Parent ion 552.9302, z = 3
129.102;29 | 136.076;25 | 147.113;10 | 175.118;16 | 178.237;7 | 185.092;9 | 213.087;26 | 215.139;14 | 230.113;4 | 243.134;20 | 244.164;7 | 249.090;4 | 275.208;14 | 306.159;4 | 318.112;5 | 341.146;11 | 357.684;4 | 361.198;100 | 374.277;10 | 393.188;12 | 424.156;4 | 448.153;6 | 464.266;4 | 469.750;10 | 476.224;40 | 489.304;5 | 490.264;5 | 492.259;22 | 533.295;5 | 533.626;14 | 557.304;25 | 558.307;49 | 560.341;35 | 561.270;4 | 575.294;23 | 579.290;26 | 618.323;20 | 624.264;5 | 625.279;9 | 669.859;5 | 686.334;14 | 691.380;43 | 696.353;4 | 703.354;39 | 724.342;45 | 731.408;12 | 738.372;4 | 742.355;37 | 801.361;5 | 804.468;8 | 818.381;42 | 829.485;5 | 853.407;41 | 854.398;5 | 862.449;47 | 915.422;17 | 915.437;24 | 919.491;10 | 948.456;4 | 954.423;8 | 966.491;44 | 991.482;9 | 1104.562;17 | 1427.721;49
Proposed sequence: SPAHVSYPDQVDWR (99%)
Formula: C74H105N21O23
Monoisotopic mass: 1655.7692 Da
Error: -0.3 ppm
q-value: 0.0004
From protein: Cathepsin L-like (LOC113506377, A0A7E5WWZ6)
Protein's organism: Trichoplusia ni
Precursor neutral mass: 1655.769 Da
Order not fixed by the main ion series: S1-P2, A3-H4
Annotation: 136.076 -> Imm-Y; 175.118 -> y1; 185.092 -> b2; 213.087 -> internal PD; 306.159 -> internal PAH; 341.146 -> internal PDQ; 361.198 -> y2; 393.188 -> b4; 464.266 -> a5; 476.224 -> y3; 492.259 -> b5; 561.270 -> b6-H2O; 575.294 -> y4; 579.290 -> b6; 686.334 -> y5-NH3; 703.354 -> y5; 724.342 -> b7-H2O; 742.355 -> b7; 801.361 -> y6-NH3; 818.381 -> y6; 915.437 -> y7; 954.423 -> b9

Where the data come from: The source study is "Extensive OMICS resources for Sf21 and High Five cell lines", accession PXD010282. Organisms in this study: Spodoptera frugiperda and Trichoplusia ni. Sample conditions: strain: High Five; material: cells; extract: tryptic peptides, high pH reversed-phase prefractionated; method: MaxQuant Andromeda peak list, HCD FTMS. Proteins were cut into peptides with trypsin. Note that fragments of known charge are reported as if singly charged.